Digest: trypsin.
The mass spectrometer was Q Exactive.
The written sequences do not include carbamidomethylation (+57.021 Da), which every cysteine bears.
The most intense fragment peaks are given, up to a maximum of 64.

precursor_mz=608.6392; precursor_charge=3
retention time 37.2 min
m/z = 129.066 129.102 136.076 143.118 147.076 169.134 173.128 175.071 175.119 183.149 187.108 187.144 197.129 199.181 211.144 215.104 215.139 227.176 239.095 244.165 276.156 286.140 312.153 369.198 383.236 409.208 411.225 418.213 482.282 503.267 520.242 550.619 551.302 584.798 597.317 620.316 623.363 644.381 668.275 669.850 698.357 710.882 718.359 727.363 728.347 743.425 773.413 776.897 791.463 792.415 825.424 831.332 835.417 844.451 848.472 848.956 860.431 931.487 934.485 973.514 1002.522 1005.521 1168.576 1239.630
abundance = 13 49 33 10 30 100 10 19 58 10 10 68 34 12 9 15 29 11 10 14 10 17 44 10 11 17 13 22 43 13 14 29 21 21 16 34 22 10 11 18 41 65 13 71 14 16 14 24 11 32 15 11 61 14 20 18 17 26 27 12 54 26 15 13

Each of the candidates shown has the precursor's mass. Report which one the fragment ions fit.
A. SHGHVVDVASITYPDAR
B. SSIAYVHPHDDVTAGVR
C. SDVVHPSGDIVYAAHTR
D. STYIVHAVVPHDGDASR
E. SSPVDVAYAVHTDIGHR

Best fit: E

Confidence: 0.99
Matched peaks: 169.134 -> int PV-CO, 727.363 -> y13²⁺, 835.417 -> y7, 175.119 -> y1, 482.282 -> y4, 698.357 -> y6, 197.129 -> int PV, 620.316 -> y11²⁺, 136.076 -> imm(Y), 147.076 -> a2, 550.619 -> y15³⁺, 934.485 -> y8, 1005.521 -> y9, 776.897 -> y14²⁺, 418.213 -> y7²⁺, 584.798 -> y10²⁺, 175.071 -> b2, 669.850 -> y12²⁺, 860.431 -> y16-NH3²⁺, 286.140 -> int DVA, 409.208 -> y7-H2O²⁺, 597.317 -> y5, 1168.576 -> y10, 825.424 -> y15²⁺, 215.104 -> int VD, 718.359 -> y13-H2O²⁺, 411.225 -> int PVDV, 1239.630 -> y11, 503.267 -> y9²⁺, 369.198 -> y3, 187.108 -> int VD-CO